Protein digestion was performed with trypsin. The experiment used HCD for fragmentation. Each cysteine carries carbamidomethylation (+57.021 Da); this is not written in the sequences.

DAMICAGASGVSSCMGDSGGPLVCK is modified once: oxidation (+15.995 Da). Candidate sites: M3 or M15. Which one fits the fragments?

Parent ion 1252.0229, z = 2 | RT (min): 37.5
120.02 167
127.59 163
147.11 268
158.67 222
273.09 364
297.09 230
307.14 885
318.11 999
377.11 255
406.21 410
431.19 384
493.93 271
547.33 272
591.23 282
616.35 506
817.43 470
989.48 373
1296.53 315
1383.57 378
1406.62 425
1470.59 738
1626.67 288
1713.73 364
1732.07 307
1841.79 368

The residue carrying it is M15: DAMICAGASGVSSCM[Oxidation]GDSGGPLVCK. Take b3 at 318.11, b4 at 431.19 and y14 at 1470.59: this evidence fits M15 and not M3.

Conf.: 0.99
Explained peaks: 147.11 (y1) | 307.14 (y2) | 318.11 (b3) | 406.21 (y3) | 431.19 (b4) | 591.23 (b5) | 616.35 (y5) | 817.43 (y8) | 989.48 (y10) | 1296.53 (y12) | 1383.57 (y13) | 1470.59 (y14) | 1626.67 (y16) | 1713.73 (y17) | 1841.79 (y19)